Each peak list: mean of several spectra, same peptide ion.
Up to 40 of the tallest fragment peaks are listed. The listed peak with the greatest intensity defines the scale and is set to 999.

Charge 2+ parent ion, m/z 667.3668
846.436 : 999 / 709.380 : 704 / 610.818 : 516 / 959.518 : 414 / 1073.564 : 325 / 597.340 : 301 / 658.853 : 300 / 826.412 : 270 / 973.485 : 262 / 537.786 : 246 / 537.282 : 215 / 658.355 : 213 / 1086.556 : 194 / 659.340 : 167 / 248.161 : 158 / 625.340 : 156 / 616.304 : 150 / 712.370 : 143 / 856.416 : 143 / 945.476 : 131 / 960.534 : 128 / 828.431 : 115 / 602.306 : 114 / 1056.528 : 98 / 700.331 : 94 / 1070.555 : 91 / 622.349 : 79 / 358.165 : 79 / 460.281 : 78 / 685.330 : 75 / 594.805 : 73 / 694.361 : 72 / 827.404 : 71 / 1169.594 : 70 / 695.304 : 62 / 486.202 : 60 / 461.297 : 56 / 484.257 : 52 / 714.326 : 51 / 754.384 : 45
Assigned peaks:
* 248.16 = y2
* 486.20 = HSNF internal
* 537.28 = y9^2+
* 537.79 = y9^2+ M+1
* 597.34 = a5
* 602.31 = y10-NH3^2+
* 610.82 = y10^2+
* 622.35 = y5
* 625.34 = b5
* 658.36 = parent-H2O^2+
* 658.85 = parent-NH3^2+
* 694.36 = b6-H2O
* 709.38 = y6
* 712.37 = b6
* 826.41 = b7
* 827.40 = b7 M+1
* 828.43 = y7-H2O
* 846.44 = y7
* 945.48 = a8
* 959.52 = y8
* 960.53 = y8 M+1
* 973.49 = b8
* 1056.53 = y9-NH3
* 1073.56 = y9
* 1086.56 = b9
* 1169.59 = b10-H2O
Candidates:
* LFNLHSNFLTK, probability 0.99
Calculated mass: 1332.7190 Da
Order not fixed by the main ion series: T10-K11

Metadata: Source species: Zea mays. MS/MS fragmentation: CID.